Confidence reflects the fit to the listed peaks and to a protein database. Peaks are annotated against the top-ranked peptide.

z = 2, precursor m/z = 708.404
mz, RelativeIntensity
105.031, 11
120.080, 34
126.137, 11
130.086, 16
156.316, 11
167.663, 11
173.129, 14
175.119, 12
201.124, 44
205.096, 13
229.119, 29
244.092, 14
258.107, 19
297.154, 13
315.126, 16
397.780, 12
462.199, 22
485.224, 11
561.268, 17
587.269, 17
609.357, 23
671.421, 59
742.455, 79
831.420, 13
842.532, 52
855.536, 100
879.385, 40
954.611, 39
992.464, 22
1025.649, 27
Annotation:
  175.12 y1
  671.42 y6
  742.46 y7
  855.54 y8
  954.61 y9
  1025.65 y10
  205.10 b2
  462.20 b5
  561.27 b6
  244.09 internal GGE
  258.11 internal GEA
  120.08 immonium F
Rank 1: FGGEAVIAGNIIVR
Confidence in the match: 65%
Could also be: FGGEAVIAGNILVR - 35%
Measured neutral mass: 1414.793 Da

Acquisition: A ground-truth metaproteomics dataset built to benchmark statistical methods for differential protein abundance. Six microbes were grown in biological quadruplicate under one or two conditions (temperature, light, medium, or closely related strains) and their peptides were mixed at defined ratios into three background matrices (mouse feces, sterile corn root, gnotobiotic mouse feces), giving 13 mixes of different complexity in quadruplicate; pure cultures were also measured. Peptides were generated by digestion with trypsin. Instrument: Orbitrap Exploris 480 (fragmentation by HCD).